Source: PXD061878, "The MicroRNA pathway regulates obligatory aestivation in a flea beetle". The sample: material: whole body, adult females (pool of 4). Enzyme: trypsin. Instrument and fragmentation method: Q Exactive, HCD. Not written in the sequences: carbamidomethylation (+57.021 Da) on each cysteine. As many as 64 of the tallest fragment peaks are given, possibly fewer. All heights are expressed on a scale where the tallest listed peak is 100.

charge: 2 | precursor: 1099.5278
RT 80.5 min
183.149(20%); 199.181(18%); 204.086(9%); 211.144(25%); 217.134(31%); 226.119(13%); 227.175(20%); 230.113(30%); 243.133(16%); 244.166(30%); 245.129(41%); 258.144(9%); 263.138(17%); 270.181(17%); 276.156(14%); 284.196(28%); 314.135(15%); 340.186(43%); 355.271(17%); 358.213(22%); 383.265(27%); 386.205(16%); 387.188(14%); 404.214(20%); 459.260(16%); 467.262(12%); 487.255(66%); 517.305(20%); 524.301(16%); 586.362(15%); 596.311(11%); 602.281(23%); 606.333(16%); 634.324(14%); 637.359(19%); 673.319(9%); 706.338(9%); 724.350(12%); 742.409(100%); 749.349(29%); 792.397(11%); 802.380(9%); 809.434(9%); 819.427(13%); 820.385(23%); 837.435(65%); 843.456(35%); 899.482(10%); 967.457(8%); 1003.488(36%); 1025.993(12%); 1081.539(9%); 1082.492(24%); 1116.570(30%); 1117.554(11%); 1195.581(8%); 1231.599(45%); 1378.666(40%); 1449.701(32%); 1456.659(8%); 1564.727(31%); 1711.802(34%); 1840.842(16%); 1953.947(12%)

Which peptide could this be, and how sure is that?
FPLEFDAFDLCTPQLQEK
Confidence: 99%

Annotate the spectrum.
742.409 = y6, 487.255 = b4, 1231.599 = y10, 340.186 = int. PLE, 245.129 = b2, 1378.666 = y11, 1003.488 = y8, 843.456 = y7, 1711.802 = y14, 1449.701 = y12, 217.134 = a2, 1564.727 = y13, 1116.570 = y9, 749.349 = b6, 211.144 = int. PL, 1082.492 = b9, 820.385 = b7, 602.281 = int. PLEFD, 358.213 = b3, 404.214 = y3, 183.149 = int. PL-28, 243.133 = int. LE, 1840.842 = y15, 459.260 = a4, 386.205 = y3-18, 606.333 = a5, 276.156 = y2, 387.188 = y3-17, 634.324 = b5, 226.119 = int. PQ, 467.262 = int. PQLQ, 1025.993 = y17^2+, 792.397 = a7, 673.319 = int. PLEFDA, 258.144 = y2-18, 802.380 = b7-18, 967.457 = b8

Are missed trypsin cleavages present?
Missed sites: 0.

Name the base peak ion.
m/z 742.409 is due to y6, that is, the last 6 residues (PQLQEK), charge 1+.

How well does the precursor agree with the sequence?
The calculated m/z comes out at 1099.5274, for an error of +0.4 ppm.